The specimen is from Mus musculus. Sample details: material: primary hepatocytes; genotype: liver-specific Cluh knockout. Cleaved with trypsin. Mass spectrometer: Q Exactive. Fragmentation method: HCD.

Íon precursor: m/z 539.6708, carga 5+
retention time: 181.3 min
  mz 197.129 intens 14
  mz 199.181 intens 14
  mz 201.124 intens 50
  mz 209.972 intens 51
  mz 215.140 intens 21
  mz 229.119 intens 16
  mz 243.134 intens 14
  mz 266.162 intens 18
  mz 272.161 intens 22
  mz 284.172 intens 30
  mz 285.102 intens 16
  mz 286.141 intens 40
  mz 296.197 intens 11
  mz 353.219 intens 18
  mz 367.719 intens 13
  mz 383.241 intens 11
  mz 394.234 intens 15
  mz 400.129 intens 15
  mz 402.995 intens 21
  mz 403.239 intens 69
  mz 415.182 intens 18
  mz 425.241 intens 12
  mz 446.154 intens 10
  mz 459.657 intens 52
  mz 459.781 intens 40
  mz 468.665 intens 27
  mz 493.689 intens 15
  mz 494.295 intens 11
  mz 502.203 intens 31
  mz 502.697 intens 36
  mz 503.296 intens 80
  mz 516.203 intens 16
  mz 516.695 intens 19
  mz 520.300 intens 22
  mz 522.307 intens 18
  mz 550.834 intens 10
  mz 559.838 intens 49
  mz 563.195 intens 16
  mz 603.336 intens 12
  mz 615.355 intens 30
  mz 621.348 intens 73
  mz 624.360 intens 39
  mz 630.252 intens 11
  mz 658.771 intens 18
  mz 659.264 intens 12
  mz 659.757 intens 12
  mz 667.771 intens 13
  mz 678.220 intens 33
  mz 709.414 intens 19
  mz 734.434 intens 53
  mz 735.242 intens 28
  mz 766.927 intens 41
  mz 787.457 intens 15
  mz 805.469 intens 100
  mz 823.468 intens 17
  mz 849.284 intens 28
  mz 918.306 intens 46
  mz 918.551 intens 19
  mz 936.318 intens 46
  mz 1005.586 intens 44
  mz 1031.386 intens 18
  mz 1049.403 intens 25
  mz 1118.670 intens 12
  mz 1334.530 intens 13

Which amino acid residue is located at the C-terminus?
K, that is, lysine.

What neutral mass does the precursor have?
That works out to 2693.318 Da: (m/z − 1.00728) × 5.

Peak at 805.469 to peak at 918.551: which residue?
The observed gap, 113.082, agrees with the residue mass of leucine or isoleucine (L/I), 113.084.

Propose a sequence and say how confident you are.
{"M[Oxidation]HDYDGNSLLDGLELSIAITHVHK": 0.99}

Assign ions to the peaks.
y_2 = 284.17; y_3 = 383.24; y_4 = 520.30; y_5 = 621.35; y_6 = 734.43; y_6++ = 367.72; y_7 = 805.47; y_7++ = 403.24; y_8 = 918.55; y_8++ = 459.78; y_9 = 1005.59; y_9++ = 503.30; y_10 = 1118.67; y_10++ = 559.84; y_11++ = 624.36; y_13++ = 709.41; y_14++ = 766.93; y_15++ = 823.47; b_2 = 285.10; b_3 = 400.13; b_4 = 563.20; b_5 = 678.22; b_6 = 735.24; b_7 = 849.28; b_8 = 936.32; b_8++ = 468.67; b_9 = 1049.40; b_12 = 1334.53; b_12++ = 667.77; y_2-H2O = 266.16; y_5-H2O = 603.34; y_7-H2O = 787.46; y_7-H2O++ = 394.23; y_9-H2O++ = 494.30; y_10-H2O++ = 550.83; y_11-H2O++ = 615.36; b_8-H2O = 918.31; b_8-H2O++ = 459.66; b_9-H2O = 1031.39; b_9-H2O++ = 516.20; b_9-NH3++ = 516.70; b_11-H2O++ = 630.25; b_12-H2O++ = 658.77; b_12-NH3++ = 659.26; internal IT-H2O = 197.13; internal SL = 201.12; internal IT = 215.14; internal LD = 229.12; internal LE = 243.13; internal SIA = 272.16; internal LDG = 286.14; internal DGLE = 415.18

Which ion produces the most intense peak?
m/z 805.469: y_7, the last 7 residues (AITHVHK), charge 1+.

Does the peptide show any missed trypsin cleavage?
None present.

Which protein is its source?
Multiple coagulation factor deficiency protein 2 homolog (Mcfd2, Q8K5B2), residues 78 to 101.

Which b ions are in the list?
b2, b3, b4, b5, b6, b7, b8, b9 and b12.